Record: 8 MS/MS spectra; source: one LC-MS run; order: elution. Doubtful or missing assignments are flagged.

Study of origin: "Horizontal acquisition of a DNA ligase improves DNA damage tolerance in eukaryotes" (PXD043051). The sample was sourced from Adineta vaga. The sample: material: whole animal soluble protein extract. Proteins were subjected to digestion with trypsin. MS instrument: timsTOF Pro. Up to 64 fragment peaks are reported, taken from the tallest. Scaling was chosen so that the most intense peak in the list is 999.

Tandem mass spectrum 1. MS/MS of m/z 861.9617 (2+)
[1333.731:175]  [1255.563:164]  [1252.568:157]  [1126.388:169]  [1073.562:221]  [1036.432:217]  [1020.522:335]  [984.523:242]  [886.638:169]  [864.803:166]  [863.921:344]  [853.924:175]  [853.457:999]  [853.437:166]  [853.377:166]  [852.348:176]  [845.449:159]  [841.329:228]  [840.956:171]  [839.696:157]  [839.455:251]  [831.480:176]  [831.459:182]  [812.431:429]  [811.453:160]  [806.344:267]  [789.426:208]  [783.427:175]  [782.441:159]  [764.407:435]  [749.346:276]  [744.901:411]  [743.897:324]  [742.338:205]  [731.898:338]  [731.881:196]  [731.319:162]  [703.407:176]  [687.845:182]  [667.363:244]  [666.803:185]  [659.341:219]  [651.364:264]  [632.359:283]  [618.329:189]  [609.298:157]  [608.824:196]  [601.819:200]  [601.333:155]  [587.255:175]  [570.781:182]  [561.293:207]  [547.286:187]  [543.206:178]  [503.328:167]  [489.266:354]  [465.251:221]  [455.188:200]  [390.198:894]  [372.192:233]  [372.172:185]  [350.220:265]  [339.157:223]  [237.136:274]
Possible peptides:
  VHLDK(cam)NQQTLVENK 70%
  something unlisted 30%
Observed mass: 1721.909 Da
Matched peaks:
[1333.731:175][b11]  [1255.563:164][unknown]  [1252.568:157][unknown]  [1126.388:169][unknown]  [1073.562:221][y9]  [1036.432:217][unknown]  [1020.522:335][b8]  [984.523:242][unknown]  [886.638:169][unknown]  [864.803:166][unknown]  [863.921:344][unknown]  [853.924:175][unknown]  [853.457:999][unknown]  [853.437:166][parent-NH3++]  [853.377:166][unknown]  [852.348:176][unknown]  [845.449:159][unknown]  [841.329:228][unknown]  [840.956:171][unknown]  [839.696:157][unknown]  [839.455:251][unknown]  [831.480:176][unknown]  [831.459:182][y7]  [812.431:429][y13++]  [811.453:160][unknown]  [806.344:267][unknown]  [789.426:208][unknown]  [783.427:175][unknown]  [782.441:159][unknown]  [764.407:435][b6]  [749.346:276][unknown]  [744.901:411][unknown]  [743.897:324][y12++]  [742.338:205][unknown]  [731.898:338][unknown]  [731.881:196][b12++]  [731.319:162][unknown]  [703.407:176][y6]  [687.845:182][unknown]  [667.363:244][b11++]  [666.803:185][unknown]  [659.341:219][unknown]  [651.364:264][unknown]  [632.359:283][b5-H2O]  [618.329:189][unknown]  [609.298:157][unknown]  [608.824:196][b10-H2O++]  [601.819:200][unknown]  [601.333:155][unknown]  [587.255:175][unknown]  [570.781:182][unknown]  [561.293:207][b9++]  [547.286:187][unknown]  [543.206:178][unknown]  [503.328:167][unknown]  [489.266:354][y4]  [465.251:221][b4]  [455.188:200][unknown]  [390.198:894][y3]  [372.192:233][y3-H2O]  [372.172:185][unknown]  [350.220:265][b3]  [339.157:223][unknown]  [237.136:274][b2]

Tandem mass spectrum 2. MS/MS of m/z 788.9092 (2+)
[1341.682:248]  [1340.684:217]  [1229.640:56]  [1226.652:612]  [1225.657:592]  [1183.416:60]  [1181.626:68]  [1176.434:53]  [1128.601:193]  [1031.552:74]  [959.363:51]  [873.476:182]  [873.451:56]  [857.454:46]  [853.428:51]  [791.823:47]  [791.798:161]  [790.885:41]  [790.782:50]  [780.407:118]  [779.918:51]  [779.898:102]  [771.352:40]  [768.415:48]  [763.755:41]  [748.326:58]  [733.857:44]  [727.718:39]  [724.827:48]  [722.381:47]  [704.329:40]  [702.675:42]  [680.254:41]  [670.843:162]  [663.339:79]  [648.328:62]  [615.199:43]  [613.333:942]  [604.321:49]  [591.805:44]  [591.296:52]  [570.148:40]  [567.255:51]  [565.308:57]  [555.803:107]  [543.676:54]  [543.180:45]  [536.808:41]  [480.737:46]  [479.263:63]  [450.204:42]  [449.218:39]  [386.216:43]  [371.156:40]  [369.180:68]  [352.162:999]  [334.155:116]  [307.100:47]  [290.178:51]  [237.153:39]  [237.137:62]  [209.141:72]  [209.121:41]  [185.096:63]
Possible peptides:
  HVDPPGTPLS(fo)TTQAK 15%
  HVDPPGTPLSTT(fo)QAK 10%
  HVDPPGTPLST(fo)TQAK 10%
  something unlisted 65%
The peaks do not settle the modification site.
Observed mass: 1575.804 Da
Matched peaks, assuming the first:
[1341.682:248][y13 isotope]  [1340.684:217][y13]  [1229.640:56][unknown]  [1226.652:612][y12 isotope]  [1225.657:592][y12]  [1183.416:60][unknown]  [1181.626:68][unknown]  [1176.434:53][unknown]  [1128.601:193][y11]  [1031.552:74][y10]  [959.363:51][unknown]  [873.476:182][y8]  [873.451:56][unknown]  [857.454:46][unknown]  [853.428:51][unknown]  [791.823:47][unknown]  [791.798:161][unknown]  [790.885:41][unknown]  [790.782:50][unknown]  [780.407:118][parent-NH3++]  [779.918:51][unknown]  [779.898:102][parent-H2O++]  [771.352:40][unknown]  [768.415:48][unknown]  [763.755:41][unknown]  [748.326:58][unknown]  [733.857:44][unknown]  [727.718:39][unknown]  [724.827:48][unknown]  [722.381:47][unknown]  [704.329:40][unknown]  [702.675:42][unknown]  [680.254:41][unknown]  [670.843:162][y13++]  [663.339:79][y6]  [648.328:62][unknown]  [615.199:43][unknown]  [613.333:942][y12++]  [604.321:49][y12-H2O++]  [591.805:44][unknown]  [591.296:52][unknown]  [570.148:40][unknown]  [567.255:51][unknown]  [565.308:57][unknown]  [555.803:107][y11-H2O++]  [543.676:54][unknown]  [543.180:45][unknown]  [536.808:41][unknown]  [480.737:46][unknown]  [479.263:63][unknown]  [450.204:42][unknown]  [449.218:39][b4]  [386.216:43][unknown]  [371.156:40][unknown]  [369.180:68][unknown]  [352.162:999][b3]  [334.155:116][b3-H2O]  [307.100:47][unknown]  [290.178:51][unknown]  [237.153:39][unknown]  [237.137:62][b2]  [209.141:72][a2]  [209.121:41][unknown]  [185.096:63][unknown]

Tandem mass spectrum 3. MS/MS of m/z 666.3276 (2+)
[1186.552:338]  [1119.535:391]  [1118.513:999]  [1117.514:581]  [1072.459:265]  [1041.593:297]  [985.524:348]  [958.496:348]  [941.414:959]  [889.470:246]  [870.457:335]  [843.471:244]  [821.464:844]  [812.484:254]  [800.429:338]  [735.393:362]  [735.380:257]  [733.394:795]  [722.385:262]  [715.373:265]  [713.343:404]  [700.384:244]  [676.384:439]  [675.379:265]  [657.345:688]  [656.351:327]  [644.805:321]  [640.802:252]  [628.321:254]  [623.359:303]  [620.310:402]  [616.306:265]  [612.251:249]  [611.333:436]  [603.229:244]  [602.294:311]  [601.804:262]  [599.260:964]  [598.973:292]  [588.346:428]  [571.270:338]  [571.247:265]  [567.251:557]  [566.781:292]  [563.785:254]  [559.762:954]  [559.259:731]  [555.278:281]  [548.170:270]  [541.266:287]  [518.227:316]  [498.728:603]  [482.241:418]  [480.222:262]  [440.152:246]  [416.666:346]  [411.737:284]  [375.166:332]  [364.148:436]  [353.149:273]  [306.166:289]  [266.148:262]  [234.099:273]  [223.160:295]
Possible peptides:
  TIC(cam)SHINN(deam)MIK 80%
  TIC(cam)SHIN(deam)NMIK 15%
The peaks do not settle the modification site.
Observed mass: 1330.641 Da
Matched peaks, assuming the first:
[1186.552:338][unknown]  [1119.535:391][unknown]  [1118.513:999][unknown]  [1117.514:581][y9]  [1072.459:265][b9]  [1041.593:297][unknown]  [985.524:348][unknown]  [958.496:348][unknown]  [941.414:959][b8]  [889.470:246][unknown]  [870.457:335][y7]  [843.471:244][unknown]  [821.464:844][unknown]  [812.484:254][unknown]  [800.429:338][unknown]  [735.393:362][unknown]  [735.380:257][unknown]  [733.394:795][y6]  [722.385:262][unknown]  [715.373:265][unknown]  [713.343:404][unknown]  [700.384:244][unknown]  [676.384:439][unknown]  [675.379:265][unknown]  [657.345:688][unknown]  [656.351:327][unknown]  [644.805:321][unknown]  [640.802:252][unknown]  [628.321:254][unknown]  [623.359:303][unknown]  [620.310:402][y5]  [616.306:265][unknown]  [612.251:249][unknown]  [611.333:436][unknown]  [603.229:244][unknown]  [602.294:311][unknown]  [601.804:262][unknown]  [599.260:964][b5]  [598.973:292][unknown]  [588.346:428][unknown]  [571.270:338][a5]  [571.247:265][unknown]  [567.251:557][unknown]  [566.781:292][unknown]  [563.785:254][unknown]  [559.762:954][y9++ isotope]  [559.259:731][y9++]  [555.278:281][unknown]  [548.170:270][unknown]  [541.266:287][unknown]  [518.227:316][unknown]  [498.728:603][unknown]  [482.241:418][unknown]  [480.222:262][internal HINN(deam)]  [440.152:246][unknown]  [416.666:346][unknown]  [411.737:284][unknown]  [375.166:332][b3]  [364.148:436][unknown]  [353.149:273][unknown]  [306.166:289][unknown]  [266.148:262][unknown]  [234.099:273][unknown]  [223.160:295][unknown]

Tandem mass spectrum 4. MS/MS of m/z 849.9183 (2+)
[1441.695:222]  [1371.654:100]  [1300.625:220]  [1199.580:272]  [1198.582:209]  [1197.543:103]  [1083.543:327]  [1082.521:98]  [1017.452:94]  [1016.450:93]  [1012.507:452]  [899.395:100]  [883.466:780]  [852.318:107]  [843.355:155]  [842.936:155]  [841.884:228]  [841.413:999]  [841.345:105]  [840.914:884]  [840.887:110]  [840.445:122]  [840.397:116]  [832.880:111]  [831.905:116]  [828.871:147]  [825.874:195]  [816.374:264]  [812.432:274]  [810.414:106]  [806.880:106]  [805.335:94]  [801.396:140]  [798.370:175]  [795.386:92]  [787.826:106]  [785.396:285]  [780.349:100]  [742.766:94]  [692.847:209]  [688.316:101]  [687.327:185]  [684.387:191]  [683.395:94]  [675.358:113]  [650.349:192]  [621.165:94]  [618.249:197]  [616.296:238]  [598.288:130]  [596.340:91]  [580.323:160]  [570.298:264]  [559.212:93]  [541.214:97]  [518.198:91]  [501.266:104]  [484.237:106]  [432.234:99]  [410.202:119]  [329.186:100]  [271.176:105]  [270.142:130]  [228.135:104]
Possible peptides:
  EKAATDAEAELN(-nh3)GLQR 40%
  EKAATDAEAELNGLQ(-nh3)R 30%
  something unlisted 30%
The peaks do not settle the modification site.
Observed mass: 1697.822 Da
Matched peaks, assuming the first:
[1441.695:222][y14]  [1371.654:100][unknown]  [1300.625:220][unknown]  [1199.580:272][y11 isotope]  [1198.582:209][y11]  [1197.543:103][unknown]  [1083.543:327][y10]  [1082.521:98][unknown]  [1017.452:94][b10 isotope]  [1016.450:93][b10]  [1012.507:452][y9]  [899.395:100][unknown]  [883.466:780][y8]  [852.318:107][unknown]  [843.355:155][unknown]  [842.936:155][unknown]  [841.884:228][unknown]  [841.413:999][parent-NH3++]  [841.345:105][unknown]  [840.914:884][parent-H2O++]  [840.887:110][unknown]  [840.445:122][unknown]  [840.397:116][unknown]  [832.880:111][unknown]  [831.905:116][unknown]  [828.871:147][unknown]  [825.874:195][unknown]  [816.374:264][b8]  [812.432:274][y7]  [810.414:106][unknown]  [806.880:106][unknown]  [805.335:94][unknown]  [801.396:140][unknown]  [798.370:175][b8-H2O]  [795.386:92][y7-NH3]  [787.826:106][unknown]  [785.396:285][y15++]  [780.349:100][unknown]  [742.766:94][unknown]  [692.847:209][unknown]  [688.316:101][unknown]  [687.327:185][b7]  [684.387:191][unknown]  [683.395:94][y6]  [675.358:113][unknown]  [650.349:192][unknown]  [621.165:94][unknown]  [618.249:197][unknown]  [616.296:238][b6]  [598.288:130][b6-H2O]  [596.340:91][unknown]  [580.323:160][unknown]  [570.298:264][y5]  [559.212:93][unknown]  [541.214:97][unknown]  [518.198:91][unknown]  [501.266:104][b5]  [484.237:106][b5-NH3]  [432.234:99][unknown]  [410.202:119][unknown]  [329.186:100][b3]  [271.176:105][internal KAA]  [270.142:130][unknown]  [228.135:104][unknown]

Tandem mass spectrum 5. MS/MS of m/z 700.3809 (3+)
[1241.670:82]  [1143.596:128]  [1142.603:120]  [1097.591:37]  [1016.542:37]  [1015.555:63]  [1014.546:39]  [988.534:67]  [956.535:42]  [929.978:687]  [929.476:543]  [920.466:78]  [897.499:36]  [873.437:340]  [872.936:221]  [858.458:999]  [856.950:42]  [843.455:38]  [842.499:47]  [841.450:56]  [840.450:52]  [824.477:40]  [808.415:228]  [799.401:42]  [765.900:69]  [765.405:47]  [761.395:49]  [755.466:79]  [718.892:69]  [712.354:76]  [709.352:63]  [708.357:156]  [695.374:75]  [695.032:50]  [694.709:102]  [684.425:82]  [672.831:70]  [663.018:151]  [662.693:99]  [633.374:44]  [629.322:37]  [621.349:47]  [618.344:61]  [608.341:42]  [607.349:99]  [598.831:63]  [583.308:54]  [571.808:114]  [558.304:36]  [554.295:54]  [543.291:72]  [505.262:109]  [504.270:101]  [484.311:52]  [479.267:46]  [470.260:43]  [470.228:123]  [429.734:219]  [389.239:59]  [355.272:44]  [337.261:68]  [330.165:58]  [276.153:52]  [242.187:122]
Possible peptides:
  LKIESLASNEGVPKT(fo)DIEK 90%
PTMs: formylation on T15 | Formula: C91H155N23O33 | Monoisotopic mass: 2098.1158 Da | Explained intensity: 80% | Observed mass: 2098.121 Da
Matched peaks:
[1241.670:82][b12]  [1143.596:128][y10]  [1142.603:120][b11]  [1097.591:37][unknown]  [1016.542:37][unknown]  [1015.555:63][unknown]  [1014.546:39][y9]  [988.534:67][unknown]  [956.535:42][b9]  [929.978:687][y17++ isotope]  [929.476:543][y17++]  [920.466:78][y17-H2O++]  [897.499:36][unknown]  [873.437:340][y16++ isotope]  [872.936:221][y16++]  [858.458:999][y7]  [856.950:42][unknown]  [843.455:38][unknown]  [842.499:47][b8]  [841.450:56][y7-H2O isotope]  [840.450:52][y7-H2O]  [824.477:40][b8-H2O]  [808.415:228][y15++]  [799.401:42][y15-H2O++]  [765.900:69][unknown]  [765.405:47][unknown]  [761.395:49][y6]  [755.466:79][b7]  [718.892:69][unknown]  [712.354:76][internal PKT(fo)DIE]  [709.352:63][unknown]  [708.357:156][y13++]  [695.374:75][unknown]  [695.032:50][unknown]  [694.709:102][parent-NH3+++]  [684.425:82][b6]  [672.831:70][y12++]  [663.018:151][unknown]  [662.693:99][unknown]  [633.374:44][unknown]  [629.322:37][y11++]  [621.349:47][b12++]  [618.344:61][unknown]  [608.341:42][unknown]  [607.349:99][unknown]  [598.831:63][unknown]  [583.308:54][internal PKT(fo)DI]  [571.808:114][b11++]  [558.304:36][unknown]  [554.295:54][unknown]  [543.291:72][b10++]  [505.262:109][unknown]  [504.270:101][y4]  [484.311:52][b4]  [479.267:46][y8++]  [470.260:43][b9-NH3++]  [470.228:123][internal PKT(fo)D]  [429.734:219][y7++]  [389.239:59][y3]  [355.272:44][b3]  [337.261:68][b3-H2O]  [330.165:58][internal IES]  [276.153:52][y2]  [242.187:122][b2]

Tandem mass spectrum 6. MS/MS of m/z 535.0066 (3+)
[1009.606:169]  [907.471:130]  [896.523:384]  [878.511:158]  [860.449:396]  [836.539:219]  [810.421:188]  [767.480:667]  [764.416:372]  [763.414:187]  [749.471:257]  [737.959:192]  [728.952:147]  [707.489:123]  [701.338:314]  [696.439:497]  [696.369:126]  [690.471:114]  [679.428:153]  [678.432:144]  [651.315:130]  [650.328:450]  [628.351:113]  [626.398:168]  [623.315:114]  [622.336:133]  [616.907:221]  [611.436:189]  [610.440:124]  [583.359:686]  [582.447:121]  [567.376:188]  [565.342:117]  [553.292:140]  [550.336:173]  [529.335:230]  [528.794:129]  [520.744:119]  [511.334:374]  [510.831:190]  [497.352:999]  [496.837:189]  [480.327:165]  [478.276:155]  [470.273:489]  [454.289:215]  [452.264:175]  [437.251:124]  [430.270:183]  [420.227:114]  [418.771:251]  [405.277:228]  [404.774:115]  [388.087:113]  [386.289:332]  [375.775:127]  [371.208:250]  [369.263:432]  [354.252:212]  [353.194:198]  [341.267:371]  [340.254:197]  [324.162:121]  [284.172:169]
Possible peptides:
  R(me)VVKPLEALLVSHK 85%
  something unlisted 15%
PTMs: methylation on R1 | Formula: C74H131N21O18 | Monoisotopic mass: 1601.9981 Da | Explained intensity: 57% | Observed mass: 1601.998 Da
Matched peaks:
[1009.606:169][y9]  [907.471:130][unknown]  [896.523:384][y8]  [878.511:158][y8-H2O]  [860.449:396][unknown]  [836.539:219][b7]  [810.421:188][unknown]  [767.480:667][y7]  [764.416:372][unknown]  [763.414:187][unknown]  [749.471:257][y7-H2O]  [737.959:192][unknown]  [728.952:147][b13++]  [707.489:123][b6]  [701.338:314][unknown]  [696.439:497][y6]  [696.369:126][unknown]  [690.471:114][b6-NH3]  [679.428:153][unknown]  [678.432:144][y6-H2O]  [651.315:130][unknown]  [650.328:450][unknown]  [628.351:113][unknown]  [626.398:168][unknown]  [623.315:114][unknown]  [622.336:133][unknown]  [616.907:221][b11++]  [611.436:189][unknown]  [610.440:124][unknown]  [583.359:686][y5]  [582.447:121][unknown]  [567.376:188][b10++]  [565.342:117][y5-H2O]  [553.292:140][unknown]  [550.336:173][unknown]  [529.335:230][parent-NH3+++]  [528.794:129][unknown]  [520.744:119][unknown]  [511.334:374][unknown]  [510.831:190][b9++]  [497.352:999][b4]  [496.837:189][unknown]  [480.327:165][b4-NH3]  [478.276:155][unknown]  [470.273:489][y4]  [454.289:215][b8++]  [452.264:175][y4-H2O]  [437.251:124][internal LVSH]  [430.270:183][unknown]  [420.227:114][unknown]  [418.771:251][b7++]  [405.277:228][unknown]  [404.774:115][unknown]  [388.087:113][unknown]  [386.289:332][unknown]  [375.775:127][unknown]  [371.208:250][y3]  [369.263:432][b3]  [354.252:212][b6++]  [353.194:198][y3-H2O]  [341.267:371][a3]  [340.254:197][unknown]  [324.162:121][unknown]  [284.172:169][y2]

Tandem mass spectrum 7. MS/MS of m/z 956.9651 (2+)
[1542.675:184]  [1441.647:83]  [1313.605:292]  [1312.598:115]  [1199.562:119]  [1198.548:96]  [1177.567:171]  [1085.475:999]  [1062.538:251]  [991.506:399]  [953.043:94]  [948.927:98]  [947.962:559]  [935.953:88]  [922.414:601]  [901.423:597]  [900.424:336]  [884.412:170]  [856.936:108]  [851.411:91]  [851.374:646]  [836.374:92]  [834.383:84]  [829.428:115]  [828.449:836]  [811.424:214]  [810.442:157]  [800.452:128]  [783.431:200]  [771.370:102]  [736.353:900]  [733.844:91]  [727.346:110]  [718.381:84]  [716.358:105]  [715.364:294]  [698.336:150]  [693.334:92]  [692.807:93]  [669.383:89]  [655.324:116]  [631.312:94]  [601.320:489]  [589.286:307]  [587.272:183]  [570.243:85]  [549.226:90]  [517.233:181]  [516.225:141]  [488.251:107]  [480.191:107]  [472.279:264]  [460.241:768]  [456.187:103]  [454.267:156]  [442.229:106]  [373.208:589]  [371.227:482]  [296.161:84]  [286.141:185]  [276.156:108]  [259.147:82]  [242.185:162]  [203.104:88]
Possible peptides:
  LKETQ(deam)NLYADFESPEK 90%
  LKETQN(deam)LYADFESPEK 5%
The peaks do not settle the modification site.
PTMs: deamidation on Q5 | Formula: C85H129N19O31 | Monoisotopic mass: 1911.9102 Da | Explained intensity: 71% | Observed mass: 1911.916 Da
Matched peaks, assuming the first:
[1542.675:184][y13]  [1441.647:83][y12]  [1313.605:292][unknown]  [1312.598:115][y11]  [1199.562:119][unknown]  [1198.548:96][y10]  [1177.567:171][b10]  [1085.475:999][y9]  [1062.538:251][b9]  [991.506:399][b8]  [953.043:94][unknown]  [948.927:98][unknown]  [947.962:559][parent-H2O++]  [935.953:88][unknown]  [922.414:601][y8]  [901.423:597][unknown]  [900.424:336][y15++]  [884.412:170][unknown]  [856.936:108][unknown]  [851.411:91][unknown]  [851.374:646][y7]  [836.374:92][y14++]  [834.383:84][unknown]  [829.428:115][unknown]  [828.449:836][b7]  [811.424:214][b7-NH3]  [810.442:157][b7-H2O]  [800.452:128][a7]  [783.431:200][unknown]  [771.370:102][unknown]  [736.353:900][y6]  [733.844:91][unknown]  [727.346:110][b12++]  [718.381:84][unknown]  [716.358:105][unknown]  [715.364:294][b6]  [698.336:150][b6-NH3]  [693.334:92][unknown]  [692.807:93][unknown]  [669.383:89][unknown]  [655.324:116][unknown]  [631.312:94][unknown]  [601.320:489][b5]  [589.286:307][y5]  [587.272:183][unknown]  [570.243:85][unknown]  [549.226:90][unknown]  [517.233:181][unknown]  [516.225:141][unknown]  [488.251:107][unknown]  [480.191:107][unknown]  [472.279:264][b4]  [460.241:768][y4]  [456.187:103][unknown]  [454.267:156][b4-H2O]  [442.229:106][y4-H2O]  [373.208:589][y3]  [371.227:482][b3]  [296.161:84][unknown]  [286.141:185][unknown]  [276.156:108][y2]  [259.147:82][unknown]  [242.185:162][b2]  [203.104:88][unknown]

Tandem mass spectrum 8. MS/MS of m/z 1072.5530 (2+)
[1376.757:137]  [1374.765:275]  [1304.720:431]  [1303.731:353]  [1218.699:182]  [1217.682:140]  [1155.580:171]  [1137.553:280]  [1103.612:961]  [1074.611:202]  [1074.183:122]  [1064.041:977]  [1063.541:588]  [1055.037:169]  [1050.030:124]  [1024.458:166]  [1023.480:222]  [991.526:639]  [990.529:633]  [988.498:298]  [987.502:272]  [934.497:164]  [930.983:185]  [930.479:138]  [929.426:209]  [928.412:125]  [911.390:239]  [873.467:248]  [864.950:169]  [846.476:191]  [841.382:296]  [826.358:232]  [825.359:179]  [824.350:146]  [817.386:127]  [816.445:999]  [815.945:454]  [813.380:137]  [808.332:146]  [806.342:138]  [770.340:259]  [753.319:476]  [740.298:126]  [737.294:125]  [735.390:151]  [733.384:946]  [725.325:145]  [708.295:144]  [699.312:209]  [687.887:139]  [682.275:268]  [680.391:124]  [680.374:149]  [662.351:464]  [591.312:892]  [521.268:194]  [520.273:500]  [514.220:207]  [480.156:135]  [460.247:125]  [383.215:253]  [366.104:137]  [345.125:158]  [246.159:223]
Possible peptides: unassigned
Observed mass: 2143.091 Da